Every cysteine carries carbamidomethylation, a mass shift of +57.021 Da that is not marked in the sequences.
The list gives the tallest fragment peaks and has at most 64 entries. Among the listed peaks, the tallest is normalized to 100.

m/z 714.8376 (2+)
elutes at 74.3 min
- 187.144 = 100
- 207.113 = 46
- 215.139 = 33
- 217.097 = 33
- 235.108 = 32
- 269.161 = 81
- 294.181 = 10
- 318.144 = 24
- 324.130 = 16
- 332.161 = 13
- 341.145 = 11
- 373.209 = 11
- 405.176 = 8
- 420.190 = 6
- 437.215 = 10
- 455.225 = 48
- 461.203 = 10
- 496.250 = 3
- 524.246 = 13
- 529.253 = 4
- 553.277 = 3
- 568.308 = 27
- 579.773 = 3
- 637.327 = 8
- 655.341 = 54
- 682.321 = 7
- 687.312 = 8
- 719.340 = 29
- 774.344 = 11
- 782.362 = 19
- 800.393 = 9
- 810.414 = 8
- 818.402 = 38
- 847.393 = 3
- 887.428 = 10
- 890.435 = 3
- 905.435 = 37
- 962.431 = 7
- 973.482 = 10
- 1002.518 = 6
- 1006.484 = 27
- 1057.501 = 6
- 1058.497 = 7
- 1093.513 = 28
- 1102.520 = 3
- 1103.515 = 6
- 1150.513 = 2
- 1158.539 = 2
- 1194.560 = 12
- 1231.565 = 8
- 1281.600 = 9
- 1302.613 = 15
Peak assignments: 269.161 [y2+ +HL], 455.225 [y4+ +GE], 568.308 [y5+ +L], 655.341 [y6+ +S], 818.402 [y7+ +Y], 905.435 [y8+ +S], 1006.484 [y9+ +T], 1093.513 [y10+ +S], 1194.560 [y11+ +T], 1281.600 [y12+ +S], 235.108 [b2+ +FS], 437.215 [y4-H2O+], 637.327 [y6-H2O+], 800.393 [y7-H2O+], 887.428 [y8-H2O+], 217.097 [b2-H2O+], 318.144 [b3-H2O+], 405.176 [b4-H2O+], 207.113 [a2+], 324.130 [internal GEH]
Peptide call: FSTSTSYSLGEHL (secure)
PTMs: none | Calculated mass: 1427.6569 Da | Matched intensity: 59% | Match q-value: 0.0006 | Protein: Alpha-1-antitrypsin homolog (LOC106608112, A0A1S3SAE4) | Measured neutral mass: 1427.661 Da | Peptide ends: one end was not made by the enzyme | Residues whose order the peaks leave open: G10-E11, H12-L13

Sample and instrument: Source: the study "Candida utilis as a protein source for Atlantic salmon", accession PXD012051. Material from Salmo salar was analysed. Sample details: material: blood plasma. For digestion, trypsin was used. Instrument: Q Exactive.